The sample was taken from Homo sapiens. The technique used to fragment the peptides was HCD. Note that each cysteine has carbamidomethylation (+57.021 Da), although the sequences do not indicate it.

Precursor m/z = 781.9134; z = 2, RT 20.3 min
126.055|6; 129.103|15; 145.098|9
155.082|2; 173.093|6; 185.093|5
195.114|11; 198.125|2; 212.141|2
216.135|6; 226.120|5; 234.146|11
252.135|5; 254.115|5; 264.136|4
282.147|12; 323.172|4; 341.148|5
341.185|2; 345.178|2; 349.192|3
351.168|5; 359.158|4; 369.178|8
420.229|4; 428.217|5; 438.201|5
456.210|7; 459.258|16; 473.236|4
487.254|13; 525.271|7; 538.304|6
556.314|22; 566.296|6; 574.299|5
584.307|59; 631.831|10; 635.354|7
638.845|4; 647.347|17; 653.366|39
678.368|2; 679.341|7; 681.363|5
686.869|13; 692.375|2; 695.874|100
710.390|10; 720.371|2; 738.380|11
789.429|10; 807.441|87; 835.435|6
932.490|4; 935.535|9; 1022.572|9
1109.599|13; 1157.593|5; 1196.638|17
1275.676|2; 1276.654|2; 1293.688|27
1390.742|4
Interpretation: TAPPSSSKPGPPPQSK - very strong
Modified residues: none | Formula: C68H111N19O23 | Monoisotopic mass: 1561.8100 Da | Share of listed intensity explained: 87% | Taxon: Homo sapiens | Measured neutral mass: 1561.812 Da | Stretches of unproven order: T1-A2, P13-Q14, S15-K16
Assignments: y14^2 (695.874); y8 (807.441); int. PPSSSK (584.307); y6 (653.366); y13 (1293.688); y5 (556.314); y12 (1196.638); y13^2 (647.347); y4 (459.258); y1-H2O (129.103); y14-H2O^2 (686.869); int. PSSSK (487.254); y11 (1109.599); int. PPS (282.147); int. PP (195.114); b8-H2O (738.380); y2 (234.146); y8-H2O (789.429); y7 (710.390); y10 (1022.572); y9 (935.535); a2 (145.098); int. PPSS (369.178); y6-H2O (635.354); int. PPSSS (456.210); b9-H2O (835.435); y5-H2O (538.304); b2 (173.093); y2-H2O (216.135); int. PGPPPQ (574.299); b3-H2O (252.135); int. PQ (226.120); int. PS (185.093); int. PPS-H2O (264.136); int. PSSS (359.158); y14 (1390.742); int. PPPQ (420.229); int. PPQ (323.172); b4-H2O (349.192); y3-NH3 (345.178); int. PQ-CO (198.125); y13-H2O (1275.676); b2-H2O (155.082); y13-NH3 (1276.654); y7-H2O (692.375)